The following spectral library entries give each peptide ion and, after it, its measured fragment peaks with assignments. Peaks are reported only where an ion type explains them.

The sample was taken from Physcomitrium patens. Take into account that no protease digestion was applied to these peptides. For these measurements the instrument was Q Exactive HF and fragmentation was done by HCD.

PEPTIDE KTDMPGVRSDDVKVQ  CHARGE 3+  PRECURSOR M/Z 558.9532
147.076 = 51 "y1"
217.082 = 10 "int(TD)"
229.118 = 95 "y2-NH3"
246.145 = 44 "y2"
345.177 = 14 "b3"
374.241 = 9 "y3"
473.309 = 20 "y4"
552.952 = 31 "parent-H2O³⁺"
553.281 = 100 "parent-NH3³⁺"
600.324 = 44 "y11²⁺"
601.779 = 30 "b11²⁺"
651.313 = 31 "b12²⁺"
665.844 = 44 "y12²⁺"
706.349 = 8 "b13-H2O²⁺"
706.849 = 13 "b13-NH3²⁺"
715.359 = 46 "b13²⁺"
723.357 = 51 "y13²⁺"
755.888 = 17 "b14-H2O²⁺"
756.389 = 18 "b14-H2O²⁺ isotope"
764.891 = 34 "b14²⁺"
773.880 = 98 "y14²⁺"
1301.615 = 22 "b12"
How sure: high, 99%

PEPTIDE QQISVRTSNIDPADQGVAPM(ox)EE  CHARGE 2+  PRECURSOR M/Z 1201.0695
245.095 = 16 "int(PM(ox))"
277.086 = 2 "int(M(ox)E)"
284.124 = 2 "int(DPA)"
370.207 = 2 "b3"
374.138 = 9 "int(PM(ox)E)"
424.139 = 7 "y3"
445.176 = 3 "int(APM(ox)E)"
457.193 = 12 "y4-CH4SO"
503.183 = 3 "y4-H2O"
521.192 = 100 "y4"
528.230 = 3 "y5-CH4SO"
574.220 = 2 "y5-H2O"
592.229 = 37 "y5"
712.409 = 2 "b6"
748.317 = 2 "y7"
847.409 = 2 "b16-NH3²⁺"
876.373 = 3 "y8"
896.448 = 2 "b17-H2O²⁺"
931.973 = 3 "b18-H2O²⁺"
1014.533 = 3 "b9"
1099.624 = 2 "a10"
1110.592 = 3 "b10-NH3"
1127.617 = 7 "b10"
1159.495 = 13 "y11"
1192.063 = 9 "parent-H2O²⁺"
1224.639 = 2 "b11-H2O"
1225.622 = 11 "b11-NH3"
1242.644 = 43 "b11"
1274.521 = 3 "y12"
1410.734 = 5 "b13"
1508.741 = 4 "b14-NH3"
1525.761 = 10 "b14"
1653.816 = 5 "b15"
1710.839 = 2 "b16"
1781.908 = 4 "a17"
1792.887 = 6 "b17-NH3"
1809.911 = 17 "b17"
1852.954 = 5 "a18"
1862.936 = 3 "b18-H2O"
1863.924 = 15 "b18-NH3"
1880.947 = 38 "b18"
How sure: high, 99%